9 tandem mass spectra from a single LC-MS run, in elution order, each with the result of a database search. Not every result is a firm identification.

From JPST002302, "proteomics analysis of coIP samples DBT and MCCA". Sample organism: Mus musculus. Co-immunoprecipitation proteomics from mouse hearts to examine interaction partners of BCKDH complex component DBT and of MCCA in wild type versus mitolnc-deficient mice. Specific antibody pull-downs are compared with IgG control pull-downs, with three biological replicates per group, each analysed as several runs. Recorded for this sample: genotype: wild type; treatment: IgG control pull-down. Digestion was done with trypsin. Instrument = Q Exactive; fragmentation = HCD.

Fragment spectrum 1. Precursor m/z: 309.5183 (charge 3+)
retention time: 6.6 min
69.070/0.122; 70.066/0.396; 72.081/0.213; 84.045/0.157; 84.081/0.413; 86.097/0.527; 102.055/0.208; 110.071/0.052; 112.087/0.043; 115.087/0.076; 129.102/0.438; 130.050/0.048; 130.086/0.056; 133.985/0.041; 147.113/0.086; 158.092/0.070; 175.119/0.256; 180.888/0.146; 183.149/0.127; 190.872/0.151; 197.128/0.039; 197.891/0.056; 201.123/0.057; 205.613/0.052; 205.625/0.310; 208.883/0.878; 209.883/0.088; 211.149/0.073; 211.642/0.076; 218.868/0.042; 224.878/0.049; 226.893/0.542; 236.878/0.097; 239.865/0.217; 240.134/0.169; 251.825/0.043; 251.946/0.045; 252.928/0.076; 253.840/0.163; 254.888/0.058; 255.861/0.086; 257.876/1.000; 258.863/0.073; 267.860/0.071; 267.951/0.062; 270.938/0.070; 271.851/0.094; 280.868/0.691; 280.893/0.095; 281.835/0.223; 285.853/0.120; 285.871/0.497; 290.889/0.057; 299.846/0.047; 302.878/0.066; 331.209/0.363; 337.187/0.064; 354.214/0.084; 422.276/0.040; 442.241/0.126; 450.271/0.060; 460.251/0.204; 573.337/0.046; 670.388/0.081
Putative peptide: QKPIEGVR
Posterior probability: 99%
Competing matches: n/a
Error: -1.6 ppm | Bonds covered: 5 of 7 | From protein: Iron-sulfur cluster transfer protein NUBPL (Nubpl, Q9CWD8) | Location: 60-67 | Neutral mass: 925.533 Da
Annotation: y1 at 175.12, y3 at 331.21, y4 at 460.25, y5 at 573.34, y6 at 670.39, b3 at 354.21, y1-NH3 at 158.09, y4-H2O at 442.24, b2-NH3 at 240.13, b3-NH3 at 337.19, b4-NH3 at 450.27, immonium P at 70.07, immonium V at 72.08, immonium E-H2O at 84.05, immonium K-NH3 at 84.08, immonium L/I at 86.10, immonium E at 102.06, immonium R-NH3 at 112.09

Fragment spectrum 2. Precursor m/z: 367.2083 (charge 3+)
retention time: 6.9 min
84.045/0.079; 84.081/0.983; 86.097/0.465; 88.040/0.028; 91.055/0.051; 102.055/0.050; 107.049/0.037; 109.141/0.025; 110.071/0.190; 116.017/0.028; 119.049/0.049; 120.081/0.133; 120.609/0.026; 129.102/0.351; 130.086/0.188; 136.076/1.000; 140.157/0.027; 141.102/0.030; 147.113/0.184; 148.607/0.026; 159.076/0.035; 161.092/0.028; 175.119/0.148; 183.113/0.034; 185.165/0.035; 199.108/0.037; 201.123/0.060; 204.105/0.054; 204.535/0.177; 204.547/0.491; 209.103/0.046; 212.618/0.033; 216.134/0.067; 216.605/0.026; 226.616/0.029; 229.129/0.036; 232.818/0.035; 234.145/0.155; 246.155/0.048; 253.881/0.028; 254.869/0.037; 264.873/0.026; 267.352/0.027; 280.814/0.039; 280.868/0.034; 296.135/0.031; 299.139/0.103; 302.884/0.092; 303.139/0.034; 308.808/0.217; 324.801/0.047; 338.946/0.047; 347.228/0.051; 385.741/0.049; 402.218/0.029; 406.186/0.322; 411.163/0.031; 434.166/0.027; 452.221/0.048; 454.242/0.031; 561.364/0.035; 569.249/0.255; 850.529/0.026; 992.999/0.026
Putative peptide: KDAHSTLLSK
Posterior probability: 80%
Competing matches: another sequence or form, probability 20%
Neutral mass: 1098.603 Da
Annotation: y1 at 147.11, y2 at 234.15, y3 at 347.23, y5 at 561.36, b4 at 452.22, b4^2 at 226.62, y1-H2O at 129.10, y1-NH3 at 130.09, a2 at 216.13, immonium K-NH3 at 84.08, immonium L/I at 86.10, immonium D at 88.04, immonium H at 110.07

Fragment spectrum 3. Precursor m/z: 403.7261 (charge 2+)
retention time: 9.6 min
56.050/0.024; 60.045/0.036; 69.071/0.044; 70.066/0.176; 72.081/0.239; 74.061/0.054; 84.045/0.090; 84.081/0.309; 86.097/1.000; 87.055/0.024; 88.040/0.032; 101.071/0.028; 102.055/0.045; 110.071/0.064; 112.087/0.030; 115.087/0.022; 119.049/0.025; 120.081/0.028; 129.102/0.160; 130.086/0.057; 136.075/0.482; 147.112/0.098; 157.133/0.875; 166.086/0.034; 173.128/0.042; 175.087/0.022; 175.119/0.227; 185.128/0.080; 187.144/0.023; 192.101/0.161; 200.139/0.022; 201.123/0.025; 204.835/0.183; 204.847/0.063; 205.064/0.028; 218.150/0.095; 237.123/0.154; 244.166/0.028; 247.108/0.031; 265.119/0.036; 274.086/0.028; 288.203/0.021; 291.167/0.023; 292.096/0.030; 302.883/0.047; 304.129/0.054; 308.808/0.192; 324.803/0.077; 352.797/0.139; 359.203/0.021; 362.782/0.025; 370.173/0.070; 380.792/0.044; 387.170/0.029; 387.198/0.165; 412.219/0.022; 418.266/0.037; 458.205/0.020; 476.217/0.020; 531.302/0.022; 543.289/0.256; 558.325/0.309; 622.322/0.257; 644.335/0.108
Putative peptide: AIGM[Oxidation]SLAK
Posterior probability: 80%
Competing matches: another sequence or form, probability 20%
Neutral mass: 805.438 Da
Annotation: y1 at 147.11, y2 at 218.15, y4 at 418.27, y6 at 622.32, b2 at 185.13, b5 at 476.22, y1-H2O at 129.10, y1-NH3 at 130.09, y2-H2O at 200.14, y2-NH3 at 201.12, y6-CH4SO at 558.33, y7-H2O^2 at 359.20, b5-CH4SO at 412.22, b5-H2O at 458.21, a2 at 157.13, internal GM[Oxidation]S-H2O at 274.09, internal GM[Oxidation]S at 292.10, immonium S at 60.05, immonium K-NH3 at 84.08, immonium L/I at 86.10

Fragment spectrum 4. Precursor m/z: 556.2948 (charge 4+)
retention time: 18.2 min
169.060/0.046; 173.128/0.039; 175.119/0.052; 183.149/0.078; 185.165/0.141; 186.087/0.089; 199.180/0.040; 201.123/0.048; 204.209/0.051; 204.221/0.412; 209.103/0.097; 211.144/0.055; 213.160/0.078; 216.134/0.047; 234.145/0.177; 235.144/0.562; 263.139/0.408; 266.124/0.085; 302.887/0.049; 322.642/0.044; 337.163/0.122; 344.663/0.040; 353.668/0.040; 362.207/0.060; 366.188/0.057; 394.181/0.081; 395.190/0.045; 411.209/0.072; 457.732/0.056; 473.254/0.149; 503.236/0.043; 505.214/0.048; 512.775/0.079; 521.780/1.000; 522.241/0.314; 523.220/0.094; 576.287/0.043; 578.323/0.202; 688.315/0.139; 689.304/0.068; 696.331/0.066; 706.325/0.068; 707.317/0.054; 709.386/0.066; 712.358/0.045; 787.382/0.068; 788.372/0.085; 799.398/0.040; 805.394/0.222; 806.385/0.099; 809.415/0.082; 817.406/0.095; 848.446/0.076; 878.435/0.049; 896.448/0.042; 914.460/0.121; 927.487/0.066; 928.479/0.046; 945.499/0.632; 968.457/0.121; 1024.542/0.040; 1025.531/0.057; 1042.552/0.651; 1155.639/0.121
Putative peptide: no confident match
Neutral mass: 2221.150 Da

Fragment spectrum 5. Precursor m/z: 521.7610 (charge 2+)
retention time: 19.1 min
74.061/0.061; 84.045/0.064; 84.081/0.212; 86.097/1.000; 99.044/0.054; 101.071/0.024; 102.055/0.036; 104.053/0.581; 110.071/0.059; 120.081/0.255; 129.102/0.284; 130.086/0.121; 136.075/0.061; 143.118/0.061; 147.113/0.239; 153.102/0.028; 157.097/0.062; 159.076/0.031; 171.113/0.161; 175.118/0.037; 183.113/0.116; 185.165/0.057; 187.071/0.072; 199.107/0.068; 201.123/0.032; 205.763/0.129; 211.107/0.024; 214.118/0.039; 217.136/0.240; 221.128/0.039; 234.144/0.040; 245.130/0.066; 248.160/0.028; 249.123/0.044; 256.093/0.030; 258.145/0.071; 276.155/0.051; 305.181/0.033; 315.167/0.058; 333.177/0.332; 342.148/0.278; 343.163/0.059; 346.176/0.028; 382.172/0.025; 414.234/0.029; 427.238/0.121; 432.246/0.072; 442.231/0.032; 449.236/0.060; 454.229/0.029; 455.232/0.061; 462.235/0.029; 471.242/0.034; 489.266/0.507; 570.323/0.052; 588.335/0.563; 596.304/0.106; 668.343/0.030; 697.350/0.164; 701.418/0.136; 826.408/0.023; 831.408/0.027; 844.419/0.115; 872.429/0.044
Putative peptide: TPFTFGSGTK
Posterior probability: 90%
Competing matches: n/a
Error: -5.4 ppm | Bonds covered: 8 of 9 | From protein: LC protein (LC, A0A0C6EL31) | Location: 114-123 | Neutral mass: 1041.507 Da
Annotation: y1 at 147.11, y2 at 248.16, y3 at 305.18, y5 at 449.24, y6 at 596.30, y7 at 697.35, y8 at 844.42, y9^2 at 471.24, b2 at 199.11, b3 at 346.18, y1-H2O at 129.10, y1-NH3 at 130.09, y8-H2O at 826.41, y9-H2O^2 at 462.24, a1 at 74.06, a2 at 171.11, immonium K-NH3 at 84.08, immonium F at 120.08

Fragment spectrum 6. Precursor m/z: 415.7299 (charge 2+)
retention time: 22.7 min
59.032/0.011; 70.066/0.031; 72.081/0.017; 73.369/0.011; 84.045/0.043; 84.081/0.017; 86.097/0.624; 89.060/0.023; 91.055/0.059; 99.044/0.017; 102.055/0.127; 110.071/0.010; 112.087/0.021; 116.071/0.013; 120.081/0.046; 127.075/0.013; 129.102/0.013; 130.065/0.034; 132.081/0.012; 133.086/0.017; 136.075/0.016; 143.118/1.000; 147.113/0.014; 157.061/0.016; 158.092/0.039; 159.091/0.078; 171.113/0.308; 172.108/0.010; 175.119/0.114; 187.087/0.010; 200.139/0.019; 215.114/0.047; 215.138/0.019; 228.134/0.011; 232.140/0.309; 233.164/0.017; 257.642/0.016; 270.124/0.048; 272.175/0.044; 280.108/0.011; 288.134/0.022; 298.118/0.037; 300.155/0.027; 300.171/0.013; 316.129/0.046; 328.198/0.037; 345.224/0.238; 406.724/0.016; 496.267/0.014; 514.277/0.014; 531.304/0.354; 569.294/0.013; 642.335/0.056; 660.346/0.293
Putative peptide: GLEWIGR
Posterior probability: 75%
Competing matches: another sequence or form, probability 25%
Neutral mass: 829.445 Da
Annotation: y1 at 175.12, y2 at 232.14, y3 at 345.22, y4 at 531.30, y5 at 660.35, b2 at 171.11, b3 at 300.16, y1-NH3 at 158.09, y2-NH3 at 215.11, y3-NH3 at 328.20, y4-NH3 at 514.28, y4-NH3^2 at 257.64, y5-H2O at 642.34, a2 at 143.12, p-H2O^2 at 406.72, internal WI-CO at 272.18, internal EW-CO at 288.13, internal EW-H2O at 298.12, internal WI at 300.17, internal EW at 316.13, immonium E-H2O at 84.05, immonium L/I at 86.10, immonium E at 102.06, immonium R-NH3 at 112.09, immonium W at 159.09

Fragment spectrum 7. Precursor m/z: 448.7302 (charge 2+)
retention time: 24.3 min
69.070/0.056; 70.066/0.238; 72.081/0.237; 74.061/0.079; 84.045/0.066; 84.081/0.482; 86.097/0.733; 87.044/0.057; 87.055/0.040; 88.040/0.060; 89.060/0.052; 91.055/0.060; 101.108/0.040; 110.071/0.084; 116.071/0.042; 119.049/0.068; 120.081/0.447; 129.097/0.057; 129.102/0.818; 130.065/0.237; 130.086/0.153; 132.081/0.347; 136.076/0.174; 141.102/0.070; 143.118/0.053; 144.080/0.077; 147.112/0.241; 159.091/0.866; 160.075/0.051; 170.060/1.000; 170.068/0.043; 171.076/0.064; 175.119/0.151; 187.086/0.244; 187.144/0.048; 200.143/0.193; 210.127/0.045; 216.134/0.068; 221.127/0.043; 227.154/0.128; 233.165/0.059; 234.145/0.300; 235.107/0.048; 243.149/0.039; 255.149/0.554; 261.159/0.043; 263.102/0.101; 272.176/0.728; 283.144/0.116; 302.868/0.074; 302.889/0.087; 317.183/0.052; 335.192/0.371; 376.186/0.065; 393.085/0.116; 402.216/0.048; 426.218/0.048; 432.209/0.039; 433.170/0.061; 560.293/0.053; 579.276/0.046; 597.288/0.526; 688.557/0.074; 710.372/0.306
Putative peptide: unassigned
Neutral mass: 895.446 Da

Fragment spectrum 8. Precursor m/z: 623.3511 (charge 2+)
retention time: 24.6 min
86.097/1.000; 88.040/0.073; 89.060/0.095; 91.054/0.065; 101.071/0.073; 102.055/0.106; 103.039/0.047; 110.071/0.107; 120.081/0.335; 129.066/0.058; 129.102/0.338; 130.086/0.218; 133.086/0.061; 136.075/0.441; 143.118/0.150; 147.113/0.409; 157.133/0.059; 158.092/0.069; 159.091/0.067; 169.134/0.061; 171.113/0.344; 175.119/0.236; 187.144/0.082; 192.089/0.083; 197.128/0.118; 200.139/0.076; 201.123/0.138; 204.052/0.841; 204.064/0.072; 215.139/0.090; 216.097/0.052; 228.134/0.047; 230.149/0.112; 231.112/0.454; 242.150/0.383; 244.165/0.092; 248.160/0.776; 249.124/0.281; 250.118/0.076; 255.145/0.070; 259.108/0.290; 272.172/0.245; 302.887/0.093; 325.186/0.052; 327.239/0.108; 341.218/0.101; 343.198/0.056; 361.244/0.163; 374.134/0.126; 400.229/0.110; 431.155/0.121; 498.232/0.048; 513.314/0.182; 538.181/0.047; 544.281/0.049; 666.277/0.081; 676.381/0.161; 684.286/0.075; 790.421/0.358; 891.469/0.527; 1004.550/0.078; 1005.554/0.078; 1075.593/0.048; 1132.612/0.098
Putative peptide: LGALTNYLQPR
Posterior probability: 99%
Competing matches: n/a
Error: -0.1 ppm | Bonds covered: 10 of 10 | From protein: Transport and Golgi organization 2 homolog (Tango2, P54797) | Location: 70-80 | Neutral mass: 1244.688 Da
Annotation: y1 at 175.12, y2 at 272.17, y3 at 400.23, y4 at 513.31, y5 at 676.38, y6 at 790.42, y7 at 891.47, y8 at 1004.55, y9 at 1075.59, y10 at 1132.61, b2 at 171.11, b3 at 242.15, y1-NH3 at 158.09, y2-NH3 at 255.15, a2 at 143.12, internal GALT at 343.20, immonium L/I at 86.10, immonium Q at 101.07, immonium Y at 136.08, y8+i at 1005.55

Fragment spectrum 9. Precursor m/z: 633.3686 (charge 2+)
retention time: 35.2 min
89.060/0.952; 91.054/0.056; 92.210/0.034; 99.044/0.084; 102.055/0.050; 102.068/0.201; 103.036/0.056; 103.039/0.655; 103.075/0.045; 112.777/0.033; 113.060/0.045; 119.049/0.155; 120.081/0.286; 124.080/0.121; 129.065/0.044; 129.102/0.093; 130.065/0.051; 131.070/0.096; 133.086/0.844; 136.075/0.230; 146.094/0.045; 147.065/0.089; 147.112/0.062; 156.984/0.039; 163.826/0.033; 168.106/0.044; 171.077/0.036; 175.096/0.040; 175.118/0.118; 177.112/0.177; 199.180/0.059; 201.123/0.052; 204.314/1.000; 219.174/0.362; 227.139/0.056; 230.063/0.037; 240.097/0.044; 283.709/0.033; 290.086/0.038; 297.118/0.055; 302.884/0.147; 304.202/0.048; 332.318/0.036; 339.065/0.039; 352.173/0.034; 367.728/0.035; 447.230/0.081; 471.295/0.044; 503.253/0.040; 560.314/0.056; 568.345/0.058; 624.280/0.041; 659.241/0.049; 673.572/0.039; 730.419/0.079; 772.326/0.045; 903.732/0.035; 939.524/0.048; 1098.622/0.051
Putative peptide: unidentified
Neutral mass: 1264.723 Da